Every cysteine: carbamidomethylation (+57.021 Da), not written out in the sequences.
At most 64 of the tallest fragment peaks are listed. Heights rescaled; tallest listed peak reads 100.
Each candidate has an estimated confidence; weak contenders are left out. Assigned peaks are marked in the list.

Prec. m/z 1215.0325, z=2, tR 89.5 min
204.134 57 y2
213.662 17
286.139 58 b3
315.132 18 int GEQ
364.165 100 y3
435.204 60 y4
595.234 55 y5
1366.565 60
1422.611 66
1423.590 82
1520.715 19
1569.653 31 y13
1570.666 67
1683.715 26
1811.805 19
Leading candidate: DGLFGEQIFGPSRDWECACGK (fairly confident)
Elemental formula: C105H153N29O34S2
Theoretical neutral mass: 2428.0576 Da
Cleavages seen: 6 of 20
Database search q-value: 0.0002
Precursor neutral mass: 2428.050 Da

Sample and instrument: The origin of the sample is Microbacterium sp. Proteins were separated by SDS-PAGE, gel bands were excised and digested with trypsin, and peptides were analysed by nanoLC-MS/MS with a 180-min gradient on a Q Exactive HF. Sample conditions: strain: HG3. Digest: trypsin. Mass spectrometer: Q Exactive HF.